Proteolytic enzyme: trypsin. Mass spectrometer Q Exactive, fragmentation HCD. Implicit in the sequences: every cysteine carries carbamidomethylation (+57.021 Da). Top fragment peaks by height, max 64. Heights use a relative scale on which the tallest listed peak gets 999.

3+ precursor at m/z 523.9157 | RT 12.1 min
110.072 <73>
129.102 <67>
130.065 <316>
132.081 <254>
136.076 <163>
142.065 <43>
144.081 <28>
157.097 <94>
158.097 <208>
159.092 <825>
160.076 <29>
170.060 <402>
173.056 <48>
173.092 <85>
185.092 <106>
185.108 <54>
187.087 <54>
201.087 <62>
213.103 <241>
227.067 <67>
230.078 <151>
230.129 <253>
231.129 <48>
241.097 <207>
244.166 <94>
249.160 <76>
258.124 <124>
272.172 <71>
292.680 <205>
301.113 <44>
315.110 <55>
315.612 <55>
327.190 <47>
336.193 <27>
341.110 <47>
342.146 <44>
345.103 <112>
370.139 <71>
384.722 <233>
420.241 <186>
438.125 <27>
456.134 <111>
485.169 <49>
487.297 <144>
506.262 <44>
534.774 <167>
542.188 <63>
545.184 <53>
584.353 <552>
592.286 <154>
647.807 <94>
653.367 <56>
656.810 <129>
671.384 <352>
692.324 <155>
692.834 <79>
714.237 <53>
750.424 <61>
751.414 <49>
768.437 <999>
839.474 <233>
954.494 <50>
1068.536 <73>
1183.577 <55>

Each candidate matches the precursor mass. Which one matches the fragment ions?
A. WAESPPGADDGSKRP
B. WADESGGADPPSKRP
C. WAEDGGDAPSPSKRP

Answer C: WAEDGGDAPSPSKRP. For the b and y ions, the match counts are 7 for A, 9 for B and 19 for C.

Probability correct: 99%
Annotation: 157.097 int(PS-28) | 159.092 immonium W | 173.056 int(DG) | 173.092 int(AE-28) | 185.092 int(PS) | 201.087 int(AE) | 230.078 int(DGG) | 230.129 a2 | 258.124 b2 | 272.172 y2 | 292.680 y5^2 | 301.113 int(GGDA) | 327.190 y6-18^2 | 336.193 y6^2 | 345.103 int(DGGD) | 384.722 y7^2 | 420.241 y8^2 | 487.297 y4 | 506.262 y10^2 | 534.774 y11^2 | 584.353 y5 | 592.286 y12^2 | 647.807 y13-18^2 | 653.367 y6-18 | 656.810 y13^2 | 671.384 y6 | 692.324 y14^2 | 750.424 y7-18 | 751.414 y7-17 | 768.437 y7 | 839.474 y8 | 954.494 y9 | 1068.536 y11 | 1183.577 y12